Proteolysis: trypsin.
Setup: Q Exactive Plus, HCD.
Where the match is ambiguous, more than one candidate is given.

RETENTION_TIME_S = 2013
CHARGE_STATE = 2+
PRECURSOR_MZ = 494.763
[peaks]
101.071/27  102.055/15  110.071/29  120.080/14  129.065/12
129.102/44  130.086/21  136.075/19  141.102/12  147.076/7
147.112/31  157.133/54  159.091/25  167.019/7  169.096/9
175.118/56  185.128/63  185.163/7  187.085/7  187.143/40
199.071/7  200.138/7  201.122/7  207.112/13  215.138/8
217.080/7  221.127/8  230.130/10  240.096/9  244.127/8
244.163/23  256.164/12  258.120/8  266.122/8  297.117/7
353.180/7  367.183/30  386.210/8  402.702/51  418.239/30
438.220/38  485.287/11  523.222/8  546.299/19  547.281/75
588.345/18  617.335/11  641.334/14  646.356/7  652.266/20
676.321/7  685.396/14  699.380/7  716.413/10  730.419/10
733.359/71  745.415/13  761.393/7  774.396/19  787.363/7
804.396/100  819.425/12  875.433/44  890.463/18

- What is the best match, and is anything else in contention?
  LAAWEKDR
Certainty: 0.99
Other possibilities: none

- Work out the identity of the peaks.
  102.06 is imm. E, 157.13 is a2, 159.09 is imm. W, 175.12 is y1, 185.13 is b2, 244.13 is int(KD), 256.16 is b3, 258.12 is int(AW), 367.18 is y5^2, 402.70 is y6^2, 418.24 is y3, 438.22 is y7^2, 547.28 is y4, 699.38 is b6, 733.36 is y5, 787.36 is y6-NH3, 804.40 is y6, 875.43 is y7

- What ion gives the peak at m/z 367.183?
  m/z: 367.183 | Ion: y5^2 | Description: the last 5 residues (WEKDR), charge 2+

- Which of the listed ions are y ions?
  y1, y3, y4, y5, y6 and y7.